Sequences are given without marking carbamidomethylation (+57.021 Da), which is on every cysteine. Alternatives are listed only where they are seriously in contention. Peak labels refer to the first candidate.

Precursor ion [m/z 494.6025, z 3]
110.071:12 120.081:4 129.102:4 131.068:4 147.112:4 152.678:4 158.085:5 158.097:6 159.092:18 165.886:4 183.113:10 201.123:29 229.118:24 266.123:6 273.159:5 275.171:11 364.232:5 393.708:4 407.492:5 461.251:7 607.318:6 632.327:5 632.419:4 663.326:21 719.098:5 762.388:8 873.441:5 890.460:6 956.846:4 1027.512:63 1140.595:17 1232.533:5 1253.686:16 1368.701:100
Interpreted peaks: y_1+ +K at 147.112, y_2+ +Q at 275.171, y_3+ +W at 461.251, y_5+ +AM at 663.326, y_6+ +V at 762.388, y_7+ +Q at 890.460, y_8+ +H at 1027.512, y_9+ +L at 1140.595, y_10+ +I at 1253.686, y_11+ +D at 1368.701, b_2+ +LD at 229.118, y_1-H2O+ at 129.102, a_2+ at 201.123, internal HQ at 266.123, internal ILH at 364.232, H immonium at 110.071, W immonium at 159.092
Candidate: LDILHQVAMWQK, firm
Mods: none; Formula: C68H108N18O17S; Mass error: -0.3 ppm; Protein match: Large ribosomal subunit protein uL4m (MRPL4, Q9BYD3); Location: 93-104; Species: Homo sapiens; Precursor neutral mass: 1480.786 Da; Stretches of unproven order: A8-M9

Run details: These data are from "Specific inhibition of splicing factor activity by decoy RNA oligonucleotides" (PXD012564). Organism of origin: Homo sapiens. The sample: strain: HEK293; material: nuclear extract; extract: biotinylated RNA oligonucleotide pull-down. Digested with trypsin. Mass spectrometer: Q Exactive. Where isotope peaks gave a fragment's charge, it was converted to its singly charged m/z.